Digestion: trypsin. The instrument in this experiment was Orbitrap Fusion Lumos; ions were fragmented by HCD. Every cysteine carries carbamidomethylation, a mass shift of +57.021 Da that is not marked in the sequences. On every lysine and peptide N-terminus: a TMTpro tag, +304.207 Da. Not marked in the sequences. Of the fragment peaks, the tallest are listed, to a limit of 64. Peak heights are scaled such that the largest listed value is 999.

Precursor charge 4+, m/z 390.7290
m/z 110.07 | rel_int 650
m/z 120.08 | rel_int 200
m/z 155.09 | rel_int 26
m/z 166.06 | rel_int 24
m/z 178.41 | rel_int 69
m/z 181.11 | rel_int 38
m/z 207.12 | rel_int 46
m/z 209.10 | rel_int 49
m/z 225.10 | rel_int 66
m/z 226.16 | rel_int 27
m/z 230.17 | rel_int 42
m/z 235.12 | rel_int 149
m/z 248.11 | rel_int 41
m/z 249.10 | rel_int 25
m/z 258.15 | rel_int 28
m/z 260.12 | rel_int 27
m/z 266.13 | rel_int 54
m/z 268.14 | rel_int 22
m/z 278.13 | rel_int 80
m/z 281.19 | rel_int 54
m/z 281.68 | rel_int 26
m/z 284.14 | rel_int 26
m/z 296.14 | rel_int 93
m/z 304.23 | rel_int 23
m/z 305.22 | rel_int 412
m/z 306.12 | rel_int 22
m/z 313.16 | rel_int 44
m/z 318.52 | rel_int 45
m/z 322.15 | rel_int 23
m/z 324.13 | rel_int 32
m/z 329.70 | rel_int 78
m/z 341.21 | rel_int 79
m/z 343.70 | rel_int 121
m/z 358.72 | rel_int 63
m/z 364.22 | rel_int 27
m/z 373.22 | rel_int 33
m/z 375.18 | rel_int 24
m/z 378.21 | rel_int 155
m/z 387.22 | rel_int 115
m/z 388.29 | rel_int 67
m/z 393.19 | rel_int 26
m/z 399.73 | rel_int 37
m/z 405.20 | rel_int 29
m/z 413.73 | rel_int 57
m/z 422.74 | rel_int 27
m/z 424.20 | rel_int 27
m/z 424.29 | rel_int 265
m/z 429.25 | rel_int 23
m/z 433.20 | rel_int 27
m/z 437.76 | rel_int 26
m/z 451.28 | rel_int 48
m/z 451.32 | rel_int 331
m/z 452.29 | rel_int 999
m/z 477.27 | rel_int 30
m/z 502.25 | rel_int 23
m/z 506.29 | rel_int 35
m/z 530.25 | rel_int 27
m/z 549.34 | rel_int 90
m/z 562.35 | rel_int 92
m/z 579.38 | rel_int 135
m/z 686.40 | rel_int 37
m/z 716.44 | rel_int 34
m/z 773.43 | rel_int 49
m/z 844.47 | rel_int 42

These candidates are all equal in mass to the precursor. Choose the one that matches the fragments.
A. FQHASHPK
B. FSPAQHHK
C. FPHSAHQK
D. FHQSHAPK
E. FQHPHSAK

Answer: C
Matched b and y ions per candidate: 3 for A, 4 for B, 15 for C, 3 for D and 3 for E.

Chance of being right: 99%
Explained peaks:
110.07,imm H
120.08,imm F
181.11,internal AH-CO
207.12,internal PH-CO
209.10,internal AH
225.10,internal HS
226.16,y1^2
235.12,internal PH
266.13,internal HQ
278.13,internal HSA-H2O
281.68,y2-NH3^2
296.14,internal HSA
305.22,whole tag
322.15,internal PHS
343.70,b3^2
358.72,y3^2
378.21,b4-H2O^2
387.22,b4^2
393.19,internal PHSA
413.73,b5-H2O^2
422.74,b5^2
424.20,internal SAHQ
424.29,a1
429.25,y5-NH3^2
433.20,internal HSAH
437.76,y5^2
451.32,y1
452.29,b1
506.29,y6^2
530.25,internal PHSAH
549.34,b2
562.35,y2-NH3
579.38,y2
686.40,b3
716.44,y3
773.43,b4
844.47,b5